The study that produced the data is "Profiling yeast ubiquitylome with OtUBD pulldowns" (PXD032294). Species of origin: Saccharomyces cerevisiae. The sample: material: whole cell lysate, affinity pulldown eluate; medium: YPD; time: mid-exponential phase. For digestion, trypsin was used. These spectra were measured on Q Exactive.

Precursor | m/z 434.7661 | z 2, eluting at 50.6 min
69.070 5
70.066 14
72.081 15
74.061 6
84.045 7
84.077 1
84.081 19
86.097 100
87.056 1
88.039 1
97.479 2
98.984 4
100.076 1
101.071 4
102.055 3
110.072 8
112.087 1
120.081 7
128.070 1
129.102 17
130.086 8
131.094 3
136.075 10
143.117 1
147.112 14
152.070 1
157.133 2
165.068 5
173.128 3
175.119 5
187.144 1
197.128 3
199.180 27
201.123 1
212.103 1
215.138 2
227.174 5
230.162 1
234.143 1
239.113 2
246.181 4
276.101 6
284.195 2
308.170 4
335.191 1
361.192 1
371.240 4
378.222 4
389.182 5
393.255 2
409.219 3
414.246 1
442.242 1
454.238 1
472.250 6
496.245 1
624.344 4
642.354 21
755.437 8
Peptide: ILGIHTSK
Estimated confidence: 0.99
Formula: C39H69N11O11
Monoisotopic mass: 867.5178 Da
Mass error: -0.2 ppm
Intensity explained: 67%
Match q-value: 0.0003
Organism: Saccharomyces cerevisiae
Measured neutral mass: 867.518 Da
Order taken from the database: none
Assigned peaks:
86.097  Imm-L/I
199.180  a2
642.354  y6
84.081  Imm-K-NH3
129.102  y1-H2O
147.112  y1
755.437  y7
110.072  Imm-H
130.086  y1-NH3
472.250  y4
74.061  Imm-T
227.174  b2
308.170  internal-GIH
624.344  y6-H2O
378.222  y7++
409.219  internal-GIHT
239.113  internal-HT
284.195  b3
335.191  y3
454.238  y4-H2O
234.143  y2